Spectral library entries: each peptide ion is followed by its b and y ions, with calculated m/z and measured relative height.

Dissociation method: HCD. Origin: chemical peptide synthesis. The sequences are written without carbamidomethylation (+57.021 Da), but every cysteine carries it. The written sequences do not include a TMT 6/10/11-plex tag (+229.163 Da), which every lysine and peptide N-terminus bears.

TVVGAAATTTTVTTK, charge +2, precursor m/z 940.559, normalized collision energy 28
331.22 42 b1
376.28 41 y1
430.29 83 b2
477.32 33 y2
529.35 100 b3
578.37 65 y3
586.38 33 b4
657.41 54 b5
677.44 19 y4
728.45 66 b6
778.49 21 y5
799.49 53 b7
879.53 29 y6
900.54 32 b8
980.58 33 y7
1001.58 14 b9
1081.63 44 y8
1102.63 10 b10
1152.67 47 y9
1223.70 37 y10
1294.74 17 y11
1351.76 64 y12
1450.83 32 y13
1504.84 4 b14
1549.90 12 y14

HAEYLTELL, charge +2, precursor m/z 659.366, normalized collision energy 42
132.10 5 y1
245.19 9 y2
365.69 37 b4^2
367.23 31 b1
422.23 2 b5^2
438.27 24 b2
472.76 2 b6^2
567.31 100 b3
730.37 67 b4
843.46 16 b5
944.50 5 b6
1073.55 3 b7

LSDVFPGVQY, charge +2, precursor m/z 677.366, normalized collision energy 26
182.08 2 y1
310.14 13 y2
545.31 5 b3
563.28 33 y5
644.38 20 b4
710.35 2 y6
791.45 100 b5
945.52 24 b7
1044.59 40 b8
1172.65 2 b9

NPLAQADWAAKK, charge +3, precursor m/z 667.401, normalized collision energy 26
344.21 30 b1
367.27 1 y2^2
376.28 29 y1
402.79 6 y3^2
438.31 4 y4^2
531.35 100 y5^2
554.35 4 b3
588.86 3 y6^2
624.38 6 y7^2
625.39 3 b4
688.41 6 y8^2
723.93 3 y9^2
733.53 2 y2
753.45 2 b5
804.57 3 y3
812.96 4 b11^2
824.48 2 b6
829.00 26 y11^2
939.51 18 b7
1176.71 2 y6

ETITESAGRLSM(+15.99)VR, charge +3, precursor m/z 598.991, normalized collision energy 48
175.12 85 y1
274.19 20 y2
359.21 59 b1
460.26 100 b2
508.25 3 y4
573.34 47 b3
587.82 13 b9^2
644.36 3 b10^2
674.39 34 b4
687.87 6 b11^2
803.43 20 b5
890.47 9 b6
1018.53 4 b8